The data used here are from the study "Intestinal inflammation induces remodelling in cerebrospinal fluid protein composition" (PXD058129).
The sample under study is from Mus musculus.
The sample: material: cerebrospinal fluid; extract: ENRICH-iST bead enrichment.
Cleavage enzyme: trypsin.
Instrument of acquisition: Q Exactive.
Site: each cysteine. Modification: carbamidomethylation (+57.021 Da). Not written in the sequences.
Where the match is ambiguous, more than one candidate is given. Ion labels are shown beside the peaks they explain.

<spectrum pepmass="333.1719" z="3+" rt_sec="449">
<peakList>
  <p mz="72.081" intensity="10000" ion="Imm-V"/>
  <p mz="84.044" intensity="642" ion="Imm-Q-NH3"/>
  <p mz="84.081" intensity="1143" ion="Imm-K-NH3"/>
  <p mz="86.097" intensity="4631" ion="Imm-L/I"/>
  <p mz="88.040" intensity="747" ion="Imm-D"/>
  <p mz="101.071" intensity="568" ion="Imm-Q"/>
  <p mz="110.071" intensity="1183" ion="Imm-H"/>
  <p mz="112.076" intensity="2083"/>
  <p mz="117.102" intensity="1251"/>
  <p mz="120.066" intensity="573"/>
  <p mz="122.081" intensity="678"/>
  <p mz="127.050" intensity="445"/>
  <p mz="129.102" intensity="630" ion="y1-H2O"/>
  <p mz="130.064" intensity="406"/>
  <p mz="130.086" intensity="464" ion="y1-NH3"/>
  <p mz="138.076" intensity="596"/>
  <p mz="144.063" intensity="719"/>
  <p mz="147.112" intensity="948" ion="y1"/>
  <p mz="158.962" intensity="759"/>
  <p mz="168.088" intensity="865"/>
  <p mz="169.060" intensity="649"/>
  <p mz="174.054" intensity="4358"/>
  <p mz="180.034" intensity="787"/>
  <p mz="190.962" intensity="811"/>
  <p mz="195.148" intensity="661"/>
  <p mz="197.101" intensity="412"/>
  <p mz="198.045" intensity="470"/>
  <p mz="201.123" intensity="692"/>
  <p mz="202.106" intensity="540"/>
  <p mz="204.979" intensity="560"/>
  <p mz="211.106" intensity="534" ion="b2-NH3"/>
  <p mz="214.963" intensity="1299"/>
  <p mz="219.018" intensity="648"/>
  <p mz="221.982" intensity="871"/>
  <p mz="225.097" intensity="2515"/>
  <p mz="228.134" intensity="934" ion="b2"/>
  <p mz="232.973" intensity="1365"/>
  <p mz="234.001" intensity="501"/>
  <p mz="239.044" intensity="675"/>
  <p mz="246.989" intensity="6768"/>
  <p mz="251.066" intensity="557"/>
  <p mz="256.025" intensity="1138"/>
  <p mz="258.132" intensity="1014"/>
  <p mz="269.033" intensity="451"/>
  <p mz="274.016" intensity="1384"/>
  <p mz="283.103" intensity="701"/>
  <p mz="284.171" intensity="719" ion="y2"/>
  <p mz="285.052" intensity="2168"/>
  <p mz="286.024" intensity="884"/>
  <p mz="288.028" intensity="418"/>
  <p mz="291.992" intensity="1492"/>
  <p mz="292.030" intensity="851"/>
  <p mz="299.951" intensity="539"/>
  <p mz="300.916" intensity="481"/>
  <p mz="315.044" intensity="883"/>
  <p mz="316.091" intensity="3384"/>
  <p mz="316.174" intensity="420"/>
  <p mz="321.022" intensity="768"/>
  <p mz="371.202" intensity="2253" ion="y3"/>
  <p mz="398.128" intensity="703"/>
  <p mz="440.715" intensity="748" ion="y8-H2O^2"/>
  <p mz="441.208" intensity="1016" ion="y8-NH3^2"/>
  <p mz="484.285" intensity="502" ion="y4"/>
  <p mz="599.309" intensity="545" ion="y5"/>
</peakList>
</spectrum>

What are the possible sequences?
VQGNDISHK
Confidence in the match: 0.99
Competing matches: n/a